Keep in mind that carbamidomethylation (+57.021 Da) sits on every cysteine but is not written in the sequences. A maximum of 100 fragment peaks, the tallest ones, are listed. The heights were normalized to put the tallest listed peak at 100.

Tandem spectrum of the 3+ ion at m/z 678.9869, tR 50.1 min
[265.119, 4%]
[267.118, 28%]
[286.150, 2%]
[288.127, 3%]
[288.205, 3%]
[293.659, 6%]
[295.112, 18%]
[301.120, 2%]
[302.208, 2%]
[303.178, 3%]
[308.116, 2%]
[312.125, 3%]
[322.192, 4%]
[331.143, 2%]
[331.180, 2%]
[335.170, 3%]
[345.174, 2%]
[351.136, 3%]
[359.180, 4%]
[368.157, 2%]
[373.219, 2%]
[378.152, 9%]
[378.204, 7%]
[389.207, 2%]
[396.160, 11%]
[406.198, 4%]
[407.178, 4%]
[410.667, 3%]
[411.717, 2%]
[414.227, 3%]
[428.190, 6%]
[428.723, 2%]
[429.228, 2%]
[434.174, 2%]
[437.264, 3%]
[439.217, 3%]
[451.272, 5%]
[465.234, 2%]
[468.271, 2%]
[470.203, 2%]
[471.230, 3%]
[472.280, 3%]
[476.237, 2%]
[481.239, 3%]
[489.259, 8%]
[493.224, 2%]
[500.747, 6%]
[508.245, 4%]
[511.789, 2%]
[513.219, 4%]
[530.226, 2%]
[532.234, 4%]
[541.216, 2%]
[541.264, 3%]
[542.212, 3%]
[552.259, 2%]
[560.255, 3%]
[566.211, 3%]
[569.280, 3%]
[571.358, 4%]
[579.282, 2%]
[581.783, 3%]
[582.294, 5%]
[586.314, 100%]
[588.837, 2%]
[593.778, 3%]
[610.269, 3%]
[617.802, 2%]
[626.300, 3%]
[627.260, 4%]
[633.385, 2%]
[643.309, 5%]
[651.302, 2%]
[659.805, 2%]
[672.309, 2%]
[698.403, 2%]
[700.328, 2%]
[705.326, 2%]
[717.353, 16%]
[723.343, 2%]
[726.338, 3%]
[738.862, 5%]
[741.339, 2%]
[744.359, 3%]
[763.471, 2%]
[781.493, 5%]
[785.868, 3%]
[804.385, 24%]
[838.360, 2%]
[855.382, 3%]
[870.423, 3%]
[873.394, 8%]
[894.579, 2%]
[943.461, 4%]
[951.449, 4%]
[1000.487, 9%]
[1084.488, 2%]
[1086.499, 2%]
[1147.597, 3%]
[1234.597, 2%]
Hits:
1. VFCVHTEPNFSMPWQR, 99%
PTMs: only the fixed ones
Elemental formula: C92H131N25O24S2
Precursor error: +7.3 ppm
Explained intensity: 44%
Bond coverage: 10 of 15
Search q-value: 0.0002
Protein: Predicted protein (LOC123413538, F2D5S1)
Location: 144-159
Neutral mass: 2033.939 Da
Residues whose order the peaks leave open: V1-C3, V4-H5, P8-N9, Q15-R16
Fragment annotation:
286.15	y2-NH3
293.66	y4++
303.18	y2
359.18	y5++
368.16	HTE internal
407.18	b3
428.19	b7-H2O++
476.24	y7++
489.26	y3
569.28	y4-NH3
581.78	y9++
586.31	y4
643.31	b5
659.81	b11++
700.33	y5-NH3
717.35	y5
726.34	b6-H2O
744.36	b6
804.39	y6
855.38	b7-H2O
873.39	b7
951.45	y7
1084.49	b9

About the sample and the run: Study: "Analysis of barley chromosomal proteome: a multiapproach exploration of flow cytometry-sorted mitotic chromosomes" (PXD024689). Source species: Hordeum vulgare. The study characterises the proteome of barley mitotic metaphase chromosomes purified by flow cytometric sorting, testing several nuclease-assisted protein extraction and peptide fractionation protocols. Enrichment of chromosomal proteins was assessed against the original root-tip homogenate and the chromosome-depleted fraction. Experimental condition: strain: Morex. Cleavage enzyme: trypsin. Data were collected on maXis.